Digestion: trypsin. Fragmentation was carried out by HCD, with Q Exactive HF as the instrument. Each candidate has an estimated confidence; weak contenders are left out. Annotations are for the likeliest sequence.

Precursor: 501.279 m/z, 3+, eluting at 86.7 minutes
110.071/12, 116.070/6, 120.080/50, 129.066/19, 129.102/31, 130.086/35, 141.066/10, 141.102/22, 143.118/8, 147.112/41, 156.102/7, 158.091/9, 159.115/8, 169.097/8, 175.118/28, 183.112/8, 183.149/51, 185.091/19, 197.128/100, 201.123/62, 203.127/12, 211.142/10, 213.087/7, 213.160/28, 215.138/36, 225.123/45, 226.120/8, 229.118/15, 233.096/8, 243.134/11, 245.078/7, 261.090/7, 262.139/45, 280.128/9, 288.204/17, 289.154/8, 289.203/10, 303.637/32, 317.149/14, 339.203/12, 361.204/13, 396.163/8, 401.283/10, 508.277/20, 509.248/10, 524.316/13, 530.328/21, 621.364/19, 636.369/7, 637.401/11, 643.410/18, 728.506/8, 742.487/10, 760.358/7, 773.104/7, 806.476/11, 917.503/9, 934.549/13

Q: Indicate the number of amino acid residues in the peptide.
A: It contains 12 residues.

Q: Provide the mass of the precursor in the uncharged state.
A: The value is 1500.815 Da, the product of (m/z − 1.00728) and 3.

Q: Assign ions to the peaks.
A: {"120.080": "imm(F)", "129.102": "y1-H2O+", "130.086": "y1-NH3+", "147.112": "y1+", "215.138": "a2+", "225.123": "b2-H2O+", "243.134": "b2+", "262.139": "y2+", "339.203": "int. PIQ", "361.204": "y3+", "508.277": "y4+", "524.316": "y8++", "621.364": "y5+", "637.401": "int. PIQK[Carbamidomethyl]L", "806.476": "y6+", "917.503": "y7-NH3+", "934.549": "y7+"}

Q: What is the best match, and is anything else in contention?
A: ELDPIQK[Carbamidomethyl]LFVDK
Assignment confidence: probable, 90%

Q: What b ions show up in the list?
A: b2.

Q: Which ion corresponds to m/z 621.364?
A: Identity of m/z 621.364: y5+ - the last 5 residues (LFVDK), charge 1+.

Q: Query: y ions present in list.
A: y1, y2, y3, y4, y5, y6, y7 and y8.

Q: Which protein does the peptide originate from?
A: ATP synthase peripheral stalk subunit F6, mitochondrial (ATP5PF, P18859, Homo sapiens), residues 35 to 46.